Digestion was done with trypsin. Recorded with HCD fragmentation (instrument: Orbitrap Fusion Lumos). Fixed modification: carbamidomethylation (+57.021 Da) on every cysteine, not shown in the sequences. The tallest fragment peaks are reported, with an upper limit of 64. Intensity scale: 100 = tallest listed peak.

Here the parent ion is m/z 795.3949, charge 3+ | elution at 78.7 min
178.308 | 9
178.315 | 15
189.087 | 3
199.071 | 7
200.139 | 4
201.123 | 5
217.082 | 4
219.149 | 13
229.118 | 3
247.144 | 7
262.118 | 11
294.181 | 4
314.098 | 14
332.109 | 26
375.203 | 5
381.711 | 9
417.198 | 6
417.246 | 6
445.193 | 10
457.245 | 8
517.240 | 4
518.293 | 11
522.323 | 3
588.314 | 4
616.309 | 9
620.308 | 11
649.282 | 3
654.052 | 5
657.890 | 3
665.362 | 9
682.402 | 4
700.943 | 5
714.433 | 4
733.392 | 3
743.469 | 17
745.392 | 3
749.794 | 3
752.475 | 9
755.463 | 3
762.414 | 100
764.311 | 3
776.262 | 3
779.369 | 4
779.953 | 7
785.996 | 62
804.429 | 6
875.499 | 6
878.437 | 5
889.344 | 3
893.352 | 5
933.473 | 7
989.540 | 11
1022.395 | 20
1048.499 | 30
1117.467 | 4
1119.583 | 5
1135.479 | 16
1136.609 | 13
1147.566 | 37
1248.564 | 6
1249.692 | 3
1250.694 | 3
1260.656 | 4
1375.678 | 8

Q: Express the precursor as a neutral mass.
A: By the relation M = (m/z − 1.00728) × 3, M is 2383.163 Da.

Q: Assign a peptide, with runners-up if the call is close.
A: FVESDADEELLFNIPFTGNVK
ID confidence: near certain, 99%

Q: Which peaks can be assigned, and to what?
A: a2 at 219.149; b2 at 247.144; int LFN at 375.203; y7++ at 381.711; y4 at 417.246; int PFTGN at 517.240; y5 at 518.293; int PFTGNV at 616.309; b6 at 649.282; y6 at 665.362; y7-NH3 at 745.392; y7 at 762.414; b7 at 764.311; y8 at 875.499; b8 at 893.352; y9 at 989.540; b9 at 1022.395; b10-H2O at 1117.467; y10-NH3 at 1119.583; b10 at 1135.479; y10 at 1136.609; b11 at 1248.564; y11 at 1249.692; y11 isotope at 1250.694
Further peaks fit a co-eluting peptide: DTDIVDEAIYYFK, 2+, precursor 796.38. Ions: b2 at 217.082; y2 at 294.181; b3 at 332.109; b4 at 445.193; y3 at 457.245; y4 at 620.308; y5 at 733.392; y6 at 804.429; y7 at 933.473; y8 at 1048.499; y9 at 1147.566; y10 at 1260.656; y11 at 1375.678